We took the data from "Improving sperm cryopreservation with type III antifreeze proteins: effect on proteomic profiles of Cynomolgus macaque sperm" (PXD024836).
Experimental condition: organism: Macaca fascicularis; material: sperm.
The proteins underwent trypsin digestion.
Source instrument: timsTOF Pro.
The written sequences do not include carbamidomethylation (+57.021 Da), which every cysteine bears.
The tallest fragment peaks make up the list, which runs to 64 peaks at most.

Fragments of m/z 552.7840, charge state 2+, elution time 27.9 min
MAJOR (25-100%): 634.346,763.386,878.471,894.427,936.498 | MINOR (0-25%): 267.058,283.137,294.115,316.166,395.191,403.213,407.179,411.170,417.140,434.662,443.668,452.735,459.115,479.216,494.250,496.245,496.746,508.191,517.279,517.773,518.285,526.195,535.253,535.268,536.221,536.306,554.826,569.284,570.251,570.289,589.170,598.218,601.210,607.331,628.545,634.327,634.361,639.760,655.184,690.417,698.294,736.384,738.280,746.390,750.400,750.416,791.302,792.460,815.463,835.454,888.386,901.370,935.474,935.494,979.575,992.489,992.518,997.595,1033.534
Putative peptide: IPMEGLTTSR (prob. 80%) / none of these (prob. 20%)
Neutral mass: 1103.553 Da
Matched peaks: y6 634.346 | y7 763.386 | y8 894.427 | y9 2+ 496.245 | y9 2+ M+1 496.746